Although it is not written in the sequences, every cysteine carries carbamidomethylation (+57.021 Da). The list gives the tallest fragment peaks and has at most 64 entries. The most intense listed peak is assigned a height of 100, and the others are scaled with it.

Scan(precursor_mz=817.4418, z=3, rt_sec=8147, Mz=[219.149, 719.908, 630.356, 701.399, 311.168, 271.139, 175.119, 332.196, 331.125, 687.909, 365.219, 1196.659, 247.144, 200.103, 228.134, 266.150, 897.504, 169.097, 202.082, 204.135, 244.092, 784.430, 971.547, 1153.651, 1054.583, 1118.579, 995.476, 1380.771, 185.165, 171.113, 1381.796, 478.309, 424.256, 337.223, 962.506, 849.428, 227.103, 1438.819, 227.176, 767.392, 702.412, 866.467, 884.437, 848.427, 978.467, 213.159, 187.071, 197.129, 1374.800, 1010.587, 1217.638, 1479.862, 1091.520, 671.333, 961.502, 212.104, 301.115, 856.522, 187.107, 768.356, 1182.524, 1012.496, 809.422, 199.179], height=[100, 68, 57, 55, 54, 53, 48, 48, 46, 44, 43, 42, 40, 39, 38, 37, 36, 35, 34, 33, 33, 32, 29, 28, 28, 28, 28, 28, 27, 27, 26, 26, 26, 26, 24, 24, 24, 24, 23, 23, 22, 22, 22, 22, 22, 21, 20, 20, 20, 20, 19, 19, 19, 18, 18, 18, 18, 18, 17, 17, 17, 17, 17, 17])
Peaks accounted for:
187.107 → y2-NH3
202.082 → b2
204.135 → y2
266.150 → internal-PPA
331.125 → b3
332.196 → y4
365.219 → internal-PPAV
630.356 → y7
671.333 → b6
687.909 → y15-CH4SO++
701.399 → y8
719.908 → y15++
768.356 → b7-NH3
784.430 → y9-CH4SO
848.427 → y9
849.428 → y9 iso1
884.437 → b8
961.502 → y10
995.476 → b9-NH3
1012.496 → b9
1374.800 → y15-CH4SO
1438.819 → y15
Candidates, best first:
1. SNELNLNVQPPAVILM(ox)AGLQGAGK (prob. 0.90)
Modifications: oxidation on M16
Elemental formula: C106H180N30O34S
Monoisotopic mass: 2449.2999 Da
Precursor mass error: +1.5 ppm
From protein: Signal recognition particle protein (ffh, Q1LIR0)
Location: 97-120
Species: Cupriavidus metallidurans
Observed mass: 2449.304 Da
Order taken from the database: S1-N2, L4-L6, N7-V8, P10-I14, G18-Q20, G21-A22, G23-K24

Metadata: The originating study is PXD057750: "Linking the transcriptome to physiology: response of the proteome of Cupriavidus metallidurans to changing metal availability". Sample species: Cupriavidus metallidurans CH34. Conditions of this sample: medium: Tris-buffered mineral salt medium with sodium gluconate. The proteins were cleaved with trypsin. The spectra come from Orbitrap Exploris 480, and fragmentation was by HCD.